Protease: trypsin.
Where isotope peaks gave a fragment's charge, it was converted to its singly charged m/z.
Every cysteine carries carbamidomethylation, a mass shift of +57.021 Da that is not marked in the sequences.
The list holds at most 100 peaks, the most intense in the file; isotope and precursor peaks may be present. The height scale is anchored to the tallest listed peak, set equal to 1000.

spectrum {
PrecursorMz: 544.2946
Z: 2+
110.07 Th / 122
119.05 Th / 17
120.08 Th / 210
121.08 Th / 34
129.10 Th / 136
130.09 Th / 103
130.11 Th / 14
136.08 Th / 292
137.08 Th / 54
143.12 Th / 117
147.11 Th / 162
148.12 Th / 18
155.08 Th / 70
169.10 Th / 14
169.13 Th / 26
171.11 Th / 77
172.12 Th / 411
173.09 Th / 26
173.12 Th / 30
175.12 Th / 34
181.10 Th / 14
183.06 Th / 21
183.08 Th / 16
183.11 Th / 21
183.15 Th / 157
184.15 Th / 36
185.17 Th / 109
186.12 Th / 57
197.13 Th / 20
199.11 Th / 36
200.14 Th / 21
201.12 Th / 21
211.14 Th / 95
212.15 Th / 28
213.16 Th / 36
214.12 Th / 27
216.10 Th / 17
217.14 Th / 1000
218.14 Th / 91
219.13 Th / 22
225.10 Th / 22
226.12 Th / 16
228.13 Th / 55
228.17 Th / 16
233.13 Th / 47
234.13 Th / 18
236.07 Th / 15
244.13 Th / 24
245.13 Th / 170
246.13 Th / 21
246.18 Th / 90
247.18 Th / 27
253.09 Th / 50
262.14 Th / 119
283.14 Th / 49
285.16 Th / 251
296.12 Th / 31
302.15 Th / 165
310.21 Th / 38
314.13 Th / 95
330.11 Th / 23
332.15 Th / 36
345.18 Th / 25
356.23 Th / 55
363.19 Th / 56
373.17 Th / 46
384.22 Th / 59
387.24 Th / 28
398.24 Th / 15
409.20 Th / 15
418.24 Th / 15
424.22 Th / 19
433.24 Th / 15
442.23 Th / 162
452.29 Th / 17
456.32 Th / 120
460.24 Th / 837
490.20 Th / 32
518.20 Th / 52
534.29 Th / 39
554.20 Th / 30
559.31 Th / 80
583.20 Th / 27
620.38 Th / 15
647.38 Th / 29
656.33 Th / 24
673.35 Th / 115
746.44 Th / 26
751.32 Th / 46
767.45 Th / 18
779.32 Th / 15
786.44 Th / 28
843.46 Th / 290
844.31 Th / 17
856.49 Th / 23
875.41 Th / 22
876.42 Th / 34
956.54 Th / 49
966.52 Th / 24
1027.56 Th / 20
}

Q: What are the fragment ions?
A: 147.11 -> y1 +K | 262.14 -> y2 +D | 363.19 -> y3 +T | 460.24 -> y4 +P | 559.31 -> y5 +V | 673.35 -> y6 +N | 786.44 -> y7 +I | 843.46 -> y8 +G | 956.54 -> y9 +L | 245.13 -> b2 +ML | 302.15 -> b3 +G | 129.10 -> y1-H2O | 130.09 -> y1-NH3 | 244.13 -> y2-H2O | 345.18 -> y3-H2O | 442.23 -> y4-H2O | 656.33 -> y6-NH3 | 217.14 -> a2 | 143.12 -> internal LG-CO | 169.13 -> internal VP-CO | 171.11 -> internal LG | 181.10 -> internal PT-H2O | 186.12 -> internal NV-CO | 197.13 -> internal VP | 199.11 -> internal PT | 200.14 -> internal IN-CO | 214.12 -> internal NV | 228.13 -> internal IN | 285.16 -> internal GIN | 296.12 -> internal PTD-H2O | 314.13 -> internal PTD | 384.22 -> internal GINV | 130.11 -> y1-H2O isotope | 148.12 -> y1 isotope | 218.14 -> a2 isotope | 246.13 -> b2 isotope

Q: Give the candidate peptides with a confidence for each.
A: MLGINVPTDK (high, 99%)

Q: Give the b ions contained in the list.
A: b2 and b3.

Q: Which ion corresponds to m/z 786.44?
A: m/z 786.44 = y7; the last 7 residues (INVPTDK), charge 1+.

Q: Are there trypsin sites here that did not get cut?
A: Zero.

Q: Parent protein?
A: Charged multivesicular body protein 4 (Snf7, A0A1V0JHU9, Spodoptera frugiperda), residues 177 to 186 (not unique: other genes encoding it, 2).